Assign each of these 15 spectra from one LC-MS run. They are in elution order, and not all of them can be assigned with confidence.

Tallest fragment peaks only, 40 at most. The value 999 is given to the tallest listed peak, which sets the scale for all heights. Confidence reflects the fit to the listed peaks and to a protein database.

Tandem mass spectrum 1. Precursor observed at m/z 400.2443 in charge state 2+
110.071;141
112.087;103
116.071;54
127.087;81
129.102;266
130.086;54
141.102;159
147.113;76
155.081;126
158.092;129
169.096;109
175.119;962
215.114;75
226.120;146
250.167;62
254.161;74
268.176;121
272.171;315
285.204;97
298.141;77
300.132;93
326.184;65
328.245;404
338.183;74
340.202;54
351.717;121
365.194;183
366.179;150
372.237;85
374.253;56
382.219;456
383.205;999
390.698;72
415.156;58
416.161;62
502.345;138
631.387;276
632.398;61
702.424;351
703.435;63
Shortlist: none found

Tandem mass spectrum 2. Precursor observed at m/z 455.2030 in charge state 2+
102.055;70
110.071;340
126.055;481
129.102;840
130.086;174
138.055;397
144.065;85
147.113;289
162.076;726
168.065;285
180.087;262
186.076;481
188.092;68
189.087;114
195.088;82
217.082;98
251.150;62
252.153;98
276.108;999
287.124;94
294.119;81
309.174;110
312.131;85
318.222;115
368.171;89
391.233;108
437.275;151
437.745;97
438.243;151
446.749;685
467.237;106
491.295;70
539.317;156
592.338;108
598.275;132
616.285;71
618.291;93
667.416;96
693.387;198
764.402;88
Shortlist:
  KGGM[Oxidation]DEEK	toss-up, 40%
Annotation:
102.055;70 Imm-E
110.071;340 unknown
126.055;481 unknown
129.102;840 y1-H2O
130.086;174 y1-NH3
138.055;397 unknown
144.065;85 unknown
147.113;289 y1
162.076;726 unknown
168.065;285 unknown
180.087;262 unknown
186.076;481 unknown
188.092;68 unknown
189.087;114 unknown
195.088;82 unknown
217.082;98 unknown
251.150;62 unknown
252.153;98 unknown
276.108;999 unknown
287.124;94 unknown
294.119;81 unknown
309.174;110 unknown
312.131;85 unknown
318.222;115 unknown
368.171;89 unknown
391.233;108 unknown
437.275;151 unknown
437.745;97 unknown
438.243;151 unknown
446.749;685 unknown
467.237;106 unknown
491.295;70 unknown
539.317;156 unknown
592.338;108 unknown
598.275;132 unknown
616.285;71 unknown
618.291;93 unknown
667.416;96 unknown
693.387;198 unknown
764.402;88 unknown

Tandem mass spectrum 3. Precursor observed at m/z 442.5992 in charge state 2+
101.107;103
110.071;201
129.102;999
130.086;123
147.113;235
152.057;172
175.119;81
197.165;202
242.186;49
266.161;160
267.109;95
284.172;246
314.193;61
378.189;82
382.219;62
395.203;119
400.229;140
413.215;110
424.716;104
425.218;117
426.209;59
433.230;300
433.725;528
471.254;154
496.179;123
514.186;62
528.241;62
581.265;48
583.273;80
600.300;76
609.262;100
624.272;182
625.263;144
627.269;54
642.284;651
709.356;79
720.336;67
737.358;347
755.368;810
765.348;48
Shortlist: unassigned
Several fragments fit a peptide of similar m/z: KINDEHK, charge 2, m/z 442.23; its peaks: y1 147.113, b2 242.186, y2 284.172, y3 413.215, b4 471.254, y4 528.241, b5 600.300, y5 642.284, b6 737.358, y6 755.368

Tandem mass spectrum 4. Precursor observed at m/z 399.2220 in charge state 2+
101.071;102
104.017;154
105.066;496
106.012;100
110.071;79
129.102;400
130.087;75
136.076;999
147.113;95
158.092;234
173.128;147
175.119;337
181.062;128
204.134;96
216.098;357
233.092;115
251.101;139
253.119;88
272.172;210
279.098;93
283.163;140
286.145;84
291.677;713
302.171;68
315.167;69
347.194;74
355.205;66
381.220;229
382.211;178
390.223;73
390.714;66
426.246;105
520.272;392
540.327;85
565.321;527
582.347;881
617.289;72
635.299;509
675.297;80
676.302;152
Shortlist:
  SQPGRPR	long shot, 35%
Annotation:
101.071;102 Imm-Q
104.017;154 unknown
105.066;496 unknown
106.012;100 unknown
110.071;79 unknown
129.102;400 unknown
130.087;75 unknown
136.076;999 unknown
147.113;95 unknown
158.092;234 y1-NH3
173.128;147 unknown
175.119;337 y1
181.062;128 unknown
204.134;96 unknown
216.098;357 b2
233.092;115 unknown
251.101;139 unknown
253.119;88 unknown
272.172;210 y2
279.098;93 unknown
283.163;140 y5-NH3(2+)
286.145;84 unknown
291.677;713 y5(2+)
302.171;68 unknown
315.167;69 unknown
347.194;74 y6-NH3(2+)
355.205;66 unknown
381.220;229 unknown
382.211;178 unknown
390.223;73 unknown
390.714;66 unknown
426.246;105 unknown
520.272;392 unknown
540.327;85 unknown
565.321;527 y5-NH3
582.347;881 y5
617.289;72 unknown
635.299;509 unknown
675.297;80 unknown
676.302;152 unknown

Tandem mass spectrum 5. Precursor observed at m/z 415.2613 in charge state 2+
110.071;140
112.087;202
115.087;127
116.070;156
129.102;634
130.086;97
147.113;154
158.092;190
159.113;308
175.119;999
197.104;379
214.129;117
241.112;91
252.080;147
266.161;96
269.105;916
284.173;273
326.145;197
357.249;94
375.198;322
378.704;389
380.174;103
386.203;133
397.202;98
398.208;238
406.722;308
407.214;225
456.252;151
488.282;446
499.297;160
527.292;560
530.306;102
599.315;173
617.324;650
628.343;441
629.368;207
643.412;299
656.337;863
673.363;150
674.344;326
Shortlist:
  TAVRARR	toss-up, 45%
  SVTGKPIK	long shot, 10%
Annotation under the best match:
110.071;140 unknown
112.087;202 Imm-R-NH3
115.087;127 unknown
116.070;156 unknown
129.102;634 unknown
130.086;97 unknown
147.113;154 unknown
158.092;190 y1-NH3
159.113;308 unknown
175.119;999 y1
197.104;379 unknown
214.129;117 unknown
241.112;91 unknown
252.080;147 unknown
266.161;96 unknown
269.105;916 unknown
284.173;273 unknown
326.145;197 unknown
357.249;94 unknown
375.198;322 unknown
378.704;389 unknown
380.174;103 unknown
386.203;133 unknown
397.202;98 unknown
398.208;238 unknown
406.722;308 unknown
407.214;225 unknown
456.252;151 unknown
488.282;446 unknown
499.297;160 b5
527.292;560 unknown
530.306;102 unknown
599.315;173 unknown
617.324;650 unknown
628.343;441 unknown
629.368;207 unknown
643.412;299 unknown
656.337;863 unknown
673.363;150 unknown
674.344;326 unknown

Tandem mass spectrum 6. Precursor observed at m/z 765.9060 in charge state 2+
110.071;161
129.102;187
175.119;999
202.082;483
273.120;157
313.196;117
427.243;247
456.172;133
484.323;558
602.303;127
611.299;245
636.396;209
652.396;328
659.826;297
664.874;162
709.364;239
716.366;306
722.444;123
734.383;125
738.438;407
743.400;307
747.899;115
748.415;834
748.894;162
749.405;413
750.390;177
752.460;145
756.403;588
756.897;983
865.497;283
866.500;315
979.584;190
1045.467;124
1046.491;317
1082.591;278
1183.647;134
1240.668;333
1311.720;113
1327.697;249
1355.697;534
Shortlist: unidentified

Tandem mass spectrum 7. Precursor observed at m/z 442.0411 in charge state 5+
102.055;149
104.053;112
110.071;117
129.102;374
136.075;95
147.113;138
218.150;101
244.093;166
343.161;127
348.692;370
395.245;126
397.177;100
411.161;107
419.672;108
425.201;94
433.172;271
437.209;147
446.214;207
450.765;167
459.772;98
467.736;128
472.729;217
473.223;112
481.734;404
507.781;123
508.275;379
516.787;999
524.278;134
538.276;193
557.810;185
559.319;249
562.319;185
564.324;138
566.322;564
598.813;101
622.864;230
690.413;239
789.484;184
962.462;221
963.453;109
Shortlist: unknown

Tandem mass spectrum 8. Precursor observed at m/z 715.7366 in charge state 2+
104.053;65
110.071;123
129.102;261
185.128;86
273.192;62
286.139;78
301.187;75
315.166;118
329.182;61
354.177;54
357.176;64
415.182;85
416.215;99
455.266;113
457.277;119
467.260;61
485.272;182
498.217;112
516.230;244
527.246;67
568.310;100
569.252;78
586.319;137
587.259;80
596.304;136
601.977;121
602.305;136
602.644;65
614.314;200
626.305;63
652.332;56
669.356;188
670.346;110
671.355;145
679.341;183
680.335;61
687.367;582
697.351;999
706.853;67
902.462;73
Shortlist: none found

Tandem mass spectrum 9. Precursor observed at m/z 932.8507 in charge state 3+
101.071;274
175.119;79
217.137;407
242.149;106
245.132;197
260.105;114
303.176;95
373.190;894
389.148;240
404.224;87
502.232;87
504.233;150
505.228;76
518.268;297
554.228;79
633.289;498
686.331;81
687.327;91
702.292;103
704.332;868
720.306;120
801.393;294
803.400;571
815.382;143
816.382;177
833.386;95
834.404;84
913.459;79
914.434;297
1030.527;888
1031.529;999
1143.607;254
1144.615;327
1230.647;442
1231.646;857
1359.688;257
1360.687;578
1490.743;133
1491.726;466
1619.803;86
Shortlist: unknown
Several fragments fit a peptide of similar m/z: MIQMESLVQVADNTGAR, charge 2, m/z 931.96; its peaks: y1 175.119, b2 245.132, y3 303.176, b3 373.190, y4 404.224, b4 504.233, y5 518.268, y7 704.332, b6 720.306, y8 803.400, b7 833.386, y10 1030.527, y11 1143.607, y12 1230.647, y13 1359.688

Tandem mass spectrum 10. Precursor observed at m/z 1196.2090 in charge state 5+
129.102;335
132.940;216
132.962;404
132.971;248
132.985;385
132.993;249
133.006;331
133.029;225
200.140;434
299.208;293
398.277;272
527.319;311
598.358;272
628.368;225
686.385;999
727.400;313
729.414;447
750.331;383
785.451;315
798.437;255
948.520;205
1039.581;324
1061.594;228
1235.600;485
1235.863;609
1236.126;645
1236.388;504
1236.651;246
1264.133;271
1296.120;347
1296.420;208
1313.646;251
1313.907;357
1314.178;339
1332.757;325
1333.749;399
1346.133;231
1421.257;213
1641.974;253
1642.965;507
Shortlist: no peptide assigned

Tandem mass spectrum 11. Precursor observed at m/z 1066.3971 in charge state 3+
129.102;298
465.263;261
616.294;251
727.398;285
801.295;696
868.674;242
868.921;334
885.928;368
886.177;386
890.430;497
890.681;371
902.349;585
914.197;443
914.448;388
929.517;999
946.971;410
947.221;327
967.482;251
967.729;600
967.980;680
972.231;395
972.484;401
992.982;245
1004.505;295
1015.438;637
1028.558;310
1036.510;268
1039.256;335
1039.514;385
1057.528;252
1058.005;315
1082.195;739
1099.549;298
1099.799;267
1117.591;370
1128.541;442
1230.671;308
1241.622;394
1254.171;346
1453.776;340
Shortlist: no peptide assigned

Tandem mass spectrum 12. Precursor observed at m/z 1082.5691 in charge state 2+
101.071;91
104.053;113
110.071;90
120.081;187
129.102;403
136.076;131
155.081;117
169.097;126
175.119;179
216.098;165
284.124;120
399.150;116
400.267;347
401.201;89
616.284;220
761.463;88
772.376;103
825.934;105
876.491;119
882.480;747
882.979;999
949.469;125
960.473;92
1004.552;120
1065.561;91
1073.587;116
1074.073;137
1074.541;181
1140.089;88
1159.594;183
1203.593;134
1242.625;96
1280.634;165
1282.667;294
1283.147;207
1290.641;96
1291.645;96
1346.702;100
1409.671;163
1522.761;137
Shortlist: no peptide assigned

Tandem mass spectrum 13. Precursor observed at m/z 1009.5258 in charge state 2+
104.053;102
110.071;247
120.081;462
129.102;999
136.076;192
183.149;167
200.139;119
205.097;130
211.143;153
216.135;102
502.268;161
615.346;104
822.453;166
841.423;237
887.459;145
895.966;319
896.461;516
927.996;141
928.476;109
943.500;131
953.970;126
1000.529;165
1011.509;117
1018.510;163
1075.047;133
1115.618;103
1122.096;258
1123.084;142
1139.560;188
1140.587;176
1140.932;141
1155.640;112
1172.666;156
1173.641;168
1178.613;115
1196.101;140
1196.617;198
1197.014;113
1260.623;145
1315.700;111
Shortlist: not identified

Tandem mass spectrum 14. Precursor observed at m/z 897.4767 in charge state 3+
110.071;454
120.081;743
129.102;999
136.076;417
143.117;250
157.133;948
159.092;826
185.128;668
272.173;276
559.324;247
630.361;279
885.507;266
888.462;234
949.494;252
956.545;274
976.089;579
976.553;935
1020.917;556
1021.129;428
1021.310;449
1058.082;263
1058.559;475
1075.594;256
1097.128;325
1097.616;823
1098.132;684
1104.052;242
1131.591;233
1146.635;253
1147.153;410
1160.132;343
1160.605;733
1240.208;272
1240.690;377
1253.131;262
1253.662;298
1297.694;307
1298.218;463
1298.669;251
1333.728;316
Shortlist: not identified

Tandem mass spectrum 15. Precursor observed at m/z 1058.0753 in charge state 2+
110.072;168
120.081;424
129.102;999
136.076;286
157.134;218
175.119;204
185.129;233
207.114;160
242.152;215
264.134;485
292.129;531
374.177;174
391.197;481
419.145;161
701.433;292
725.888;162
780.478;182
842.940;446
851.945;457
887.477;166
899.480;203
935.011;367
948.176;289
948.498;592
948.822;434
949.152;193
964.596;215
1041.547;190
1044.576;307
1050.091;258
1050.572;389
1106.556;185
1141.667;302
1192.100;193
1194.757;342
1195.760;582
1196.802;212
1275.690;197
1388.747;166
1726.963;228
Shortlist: unassigned

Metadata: Species sampled: Akkermansia muciniphila ATCC BAA-835. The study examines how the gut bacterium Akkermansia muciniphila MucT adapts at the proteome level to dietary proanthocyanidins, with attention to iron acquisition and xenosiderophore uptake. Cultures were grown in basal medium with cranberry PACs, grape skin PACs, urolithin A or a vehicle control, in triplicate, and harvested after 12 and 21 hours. Sample details: strain: MucT (ATCC BAA-835); material: cells; medium: basal medium; treatment: vehicle control; time: 21 h. Enzyme used for proteolysis: trypsin. The fragmentation method was HCD, and the measurements were made on Orbitrap Exploris 480.